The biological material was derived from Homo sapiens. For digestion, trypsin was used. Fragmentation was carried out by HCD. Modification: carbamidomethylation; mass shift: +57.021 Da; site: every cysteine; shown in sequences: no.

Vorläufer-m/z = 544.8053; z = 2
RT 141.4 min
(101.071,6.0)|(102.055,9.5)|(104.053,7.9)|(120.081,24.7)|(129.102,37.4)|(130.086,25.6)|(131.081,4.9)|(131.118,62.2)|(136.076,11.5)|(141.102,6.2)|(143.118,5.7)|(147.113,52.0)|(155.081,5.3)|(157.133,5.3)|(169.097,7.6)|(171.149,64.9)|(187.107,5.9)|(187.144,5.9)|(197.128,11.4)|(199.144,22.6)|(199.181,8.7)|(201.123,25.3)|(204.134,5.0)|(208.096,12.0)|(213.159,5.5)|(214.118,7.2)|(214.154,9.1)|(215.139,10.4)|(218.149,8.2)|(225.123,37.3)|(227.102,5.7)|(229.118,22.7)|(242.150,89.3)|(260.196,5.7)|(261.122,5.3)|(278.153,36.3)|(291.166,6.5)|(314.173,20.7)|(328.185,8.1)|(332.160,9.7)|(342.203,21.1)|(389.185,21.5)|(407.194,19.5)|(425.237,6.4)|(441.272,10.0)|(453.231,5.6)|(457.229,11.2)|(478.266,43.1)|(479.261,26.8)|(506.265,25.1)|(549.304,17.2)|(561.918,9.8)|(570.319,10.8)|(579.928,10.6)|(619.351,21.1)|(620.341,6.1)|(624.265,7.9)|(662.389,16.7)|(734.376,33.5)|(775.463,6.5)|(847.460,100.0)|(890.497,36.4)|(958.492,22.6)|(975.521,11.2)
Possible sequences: {"LQLN[+0.9840]IVEMK": "secure"}
PTMs: deamidation on N4 | Formula: C48H85N11O15S | Error: +1.2 ppm | Share of listed intensity explained: 57% | Cleavages seen: 8 of 8 | Protein match: N(G),N(G)-dimethylarginine dimethylaminohydrolase 1 (DDAH1, O94760) | Protein positions: 112-120 | Measured neutral mass: 1087.596 Da
Fragment matches: 847.460 y7, 242.150 b2, 147.113 y1, 129.102 y1-H2O, 225.123 b2-NH3, 278.153 y2, 734.376 y6, 479.261 y8-H2O^2, 130.086 y1-NH3, 201.123 int. LN[+0.9840]-CO, 506.265 y4, 229.118 int. LN[+0.9840], 958.492 y8-NH3, 389.185 y3-H2O, 342.203 int. LN[+0.9840]I, 619.351 y5, 407.194 y3, 975.521 y8, 457.229 int. N[+0.9840]IVE, 441.272 int. LN[+0.9840]IV, 102.055 Imm-E, 214.154 a2, 328.185 int. N[+0.9840]IV, 104.053 Imm-M, 101.071 Imm-Q, 453.231 b4-NH3, 213.159 int. IV